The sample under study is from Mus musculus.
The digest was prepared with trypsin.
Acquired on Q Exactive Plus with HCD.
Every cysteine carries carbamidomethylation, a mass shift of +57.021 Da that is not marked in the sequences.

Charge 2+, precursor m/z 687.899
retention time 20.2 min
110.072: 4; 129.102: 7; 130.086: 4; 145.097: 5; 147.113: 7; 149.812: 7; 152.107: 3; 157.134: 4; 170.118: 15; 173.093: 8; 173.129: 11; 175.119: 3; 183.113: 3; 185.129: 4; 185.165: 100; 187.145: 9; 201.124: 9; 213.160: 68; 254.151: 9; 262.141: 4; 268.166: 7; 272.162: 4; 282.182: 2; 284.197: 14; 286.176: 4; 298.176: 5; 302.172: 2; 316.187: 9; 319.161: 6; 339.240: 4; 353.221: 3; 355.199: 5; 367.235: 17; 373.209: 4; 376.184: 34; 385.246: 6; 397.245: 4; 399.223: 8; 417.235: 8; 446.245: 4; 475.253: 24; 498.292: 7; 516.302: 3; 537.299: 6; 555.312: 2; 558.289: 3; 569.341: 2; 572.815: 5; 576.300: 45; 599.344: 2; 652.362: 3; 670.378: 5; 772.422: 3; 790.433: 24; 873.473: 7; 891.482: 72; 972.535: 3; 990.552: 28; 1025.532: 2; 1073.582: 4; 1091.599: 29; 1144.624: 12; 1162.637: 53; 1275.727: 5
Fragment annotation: 129.102 = y1-H2O, 130.086 = y1-NH3, 145.097 = AT-CO internal, 147.113 = y1, 157.134 = LA-CO internal, 173.093 = AT internal, 173.129 = TV-CO internal, 183.113 = TV-H2O internal, 185.129 = LA internal, 185.165 = a2, 201.124 = TV internal, 213.160 = b2, 254.151 = ATV-H2O internal, 262.141 = y2, 268.166 = LAT-H2O internal, 272.162 = ATV internal, 284.197 = b3, 286.176 = LAT internal, 298.176 = TK(hib)-H2O internal, 302.172 = TVT internal, 316.187 = TK(hib) internal, 319.161 = y3, 367.235 = b4-H2O, 373.209 = ATVT internal, 376.184 = y4, 385.246 = b4, 399.223 = TK(hib)T-H2O internal, 417.235 = TK(hib)T internal, 446.245 = y8²⁺, 475.253 = y5, 516.302 = TVTK(hib) internal, 537.299 = y10-H2O²⁺, 558.289 = y6-H2O, 572.815 = y11-H2O²⁺, 576.300 = y6, 772.422 = y7-H2O, 790.433 = y7, 873.473 = y8-H2O, 891.482 = y8, 972.535 = y9-H2O, 990.552 = y9, 1073.582 = y10-H2O, 1091.599 = y10, 1144.624 = y11-H2O, 1162.637 = y11, 1275.727 = y12
Ranked matches:
1. VLATVTK(hib)TVGGDK (high, 90%)
Modifications: hydroxyisobutyrylation on K7
Formula: C60H107N15O21
Calculated mass: 1373.7766 Da
Explained intensity: 90%
Cleavages seen: 12 of 12
Source protein: Large ribosomal subunit protein eL6 (Rpl6, P47911)